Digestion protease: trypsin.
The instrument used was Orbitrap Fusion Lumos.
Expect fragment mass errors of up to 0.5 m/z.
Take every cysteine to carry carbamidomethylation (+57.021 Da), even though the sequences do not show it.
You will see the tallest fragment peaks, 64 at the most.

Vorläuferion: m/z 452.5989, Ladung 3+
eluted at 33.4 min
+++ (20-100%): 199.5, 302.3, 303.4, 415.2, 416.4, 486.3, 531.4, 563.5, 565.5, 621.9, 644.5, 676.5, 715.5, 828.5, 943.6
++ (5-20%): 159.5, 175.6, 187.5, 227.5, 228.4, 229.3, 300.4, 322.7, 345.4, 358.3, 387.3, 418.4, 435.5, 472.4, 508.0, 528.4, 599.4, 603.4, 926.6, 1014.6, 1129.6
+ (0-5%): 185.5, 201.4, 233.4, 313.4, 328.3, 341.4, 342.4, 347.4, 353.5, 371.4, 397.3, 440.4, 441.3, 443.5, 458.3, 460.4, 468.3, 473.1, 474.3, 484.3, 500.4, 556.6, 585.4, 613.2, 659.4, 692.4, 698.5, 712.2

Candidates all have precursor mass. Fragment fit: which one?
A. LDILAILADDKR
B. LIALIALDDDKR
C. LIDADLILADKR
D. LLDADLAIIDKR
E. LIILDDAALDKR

Answer D: LLDADLAIIDKR. b and y ions with a match: 9 for A, 9 for B, 17 for C, 21 for D and 8 for E.

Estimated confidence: very likely, 90%
Marked peaks: 303.4 is y2; 322.7 is y5++; 358.3 is y6++; 415.2 is y7++ or y11+++; 418.4 is y3; 472.4 is y8++; 508.0 is y9++; 528.4 is b5; 531.4 is y4; 565.5 is y10++; 621.9 is y11++; 644.5 is y5; 698.5 is y6-NH3; 715.5 is y6; 828.5 is y7; 926.6 is y8-NH3; 943.6 is y8; 1014.6 is y9; 1129.6 is y10